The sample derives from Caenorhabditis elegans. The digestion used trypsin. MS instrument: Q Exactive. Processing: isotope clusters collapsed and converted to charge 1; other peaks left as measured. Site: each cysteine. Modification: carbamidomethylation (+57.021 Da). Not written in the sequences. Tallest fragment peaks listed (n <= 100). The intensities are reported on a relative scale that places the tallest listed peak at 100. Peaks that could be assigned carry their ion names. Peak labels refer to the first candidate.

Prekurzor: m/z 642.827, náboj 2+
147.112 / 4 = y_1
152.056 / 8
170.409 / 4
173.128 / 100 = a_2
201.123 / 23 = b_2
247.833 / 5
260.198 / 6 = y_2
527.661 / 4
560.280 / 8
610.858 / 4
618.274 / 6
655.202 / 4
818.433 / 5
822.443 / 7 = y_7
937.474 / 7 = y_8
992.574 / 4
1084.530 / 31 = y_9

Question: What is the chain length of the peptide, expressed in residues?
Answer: Length: 11 residues.

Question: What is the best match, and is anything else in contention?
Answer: TVFDAVDNYLK
Confidence: very high, 99%

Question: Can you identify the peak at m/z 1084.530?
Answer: At m/z 1084.530: y_9, corresponding to the last 9 residues (FDAVDNYLK), charge 1+.

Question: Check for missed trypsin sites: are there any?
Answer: Count: 0.

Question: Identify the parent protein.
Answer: Dolichyl-diphosphooligosaccharide--protein glycosyltransferase subunit 1 (ribo-1, Q9GZH4), residues 541 to 551.

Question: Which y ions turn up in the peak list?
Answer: y1, y2, y7, y8 and y9.